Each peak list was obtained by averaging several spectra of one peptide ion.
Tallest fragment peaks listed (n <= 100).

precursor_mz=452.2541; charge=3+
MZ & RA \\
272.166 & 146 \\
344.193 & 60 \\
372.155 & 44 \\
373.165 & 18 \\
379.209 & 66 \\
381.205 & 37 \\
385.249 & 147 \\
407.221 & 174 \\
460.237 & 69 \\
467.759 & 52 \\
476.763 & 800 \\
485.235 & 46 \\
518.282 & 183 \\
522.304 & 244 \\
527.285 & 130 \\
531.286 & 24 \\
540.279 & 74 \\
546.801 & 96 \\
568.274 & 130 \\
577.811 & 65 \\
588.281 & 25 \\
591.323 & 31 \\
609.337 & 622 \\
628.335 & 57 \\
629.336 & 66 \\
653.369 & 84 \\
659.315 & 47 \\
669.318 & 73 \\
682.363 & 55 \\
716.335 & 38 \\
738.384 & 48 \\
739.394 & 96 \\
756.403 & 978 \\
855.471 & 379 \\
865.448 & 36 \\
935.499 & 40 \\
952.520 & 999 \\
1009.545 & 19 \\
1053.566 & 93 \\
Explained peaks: 272.166 y2; 344.193 internal PVF; 372.155 internal FSH; 373.165 internal FSH isotope; 385.249 y3; 467.759 y8-H2O++; 476.763 y8++; 485.235 internal FSHI; 518.282 y9-H2O++; 522.304 y4; 527.285 y9++; 568.274 internal PVFSH; 577.811 y10++; 591.323 y5-H2O; 609.337 y5; 628.335 y11++; 738.384 y6-H2O; 756.403 y6; 855.471 y7; 935.499 y8-NH3; 952.520 y8; 1053.566 y9
Possible identities:
* VTTTPVFSHIPR - 99%
Mods: none; Share of listed intensity explained: 83%; Backbone bonds with an ion: 10 of 11; Stretches of unproven order: P11-R12

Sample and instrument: The analysed material came from Zea mays. Note that fragmentation was by CID.